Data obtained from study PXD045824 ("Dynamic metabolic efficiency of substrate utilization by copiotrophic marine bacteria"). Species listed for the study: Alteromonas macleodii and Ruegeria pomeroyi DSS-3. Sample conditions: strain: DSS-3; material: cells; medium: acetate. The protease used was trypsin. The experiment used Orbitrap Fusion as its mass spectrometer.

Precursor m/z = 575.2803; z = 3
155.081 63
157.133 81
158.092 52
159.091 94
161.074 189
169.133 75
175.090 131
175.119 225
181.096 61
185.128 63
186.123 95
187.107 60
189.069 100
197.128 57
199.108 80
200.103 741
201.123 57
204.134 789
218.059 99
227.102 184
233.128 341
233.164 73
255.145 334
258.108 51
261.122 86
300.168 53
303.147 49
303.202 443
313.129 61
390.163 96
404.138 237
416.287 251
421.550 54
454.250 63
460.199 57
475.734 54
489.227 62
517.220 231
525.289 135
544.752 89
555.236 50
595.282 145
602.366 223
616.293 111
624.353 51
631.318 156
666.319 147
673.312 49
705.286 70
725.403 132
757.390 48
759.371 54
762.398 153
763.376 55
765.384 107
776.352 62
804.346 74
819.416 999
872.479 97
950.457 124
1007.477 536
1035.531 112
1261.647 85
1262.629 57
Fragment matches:
- 175.119: y1 +R
- 454.250: y4 +HAA
- 525.289: y5 +A
- 624.353: y6 +V
- 725.403: y7 +T
- 872.479: y8 +F
- 1035.531: y9 +Y
- 631.318: y11^2 +PE
- 158.092: y1-17
- 300.168: y3-17
- 175.090: a2
Ranking:
1. AMPYPEYFTVAHAAR: 0.90
Modified residues: none | Chemical formula: C80H114N20O21S | Calculated monoisotopic mass: 1722.8188 Da | Protein: Xanthine dehydrogenase family protein, large subunit (SPO3019, Q5LP33) | Location: 253-267
Another precursor seems to contribute: LAQEVSMPVVAGYAER (3+), giving b2 185.128, y5 595.282, y6 666.319, b7 759.371, y7 765.384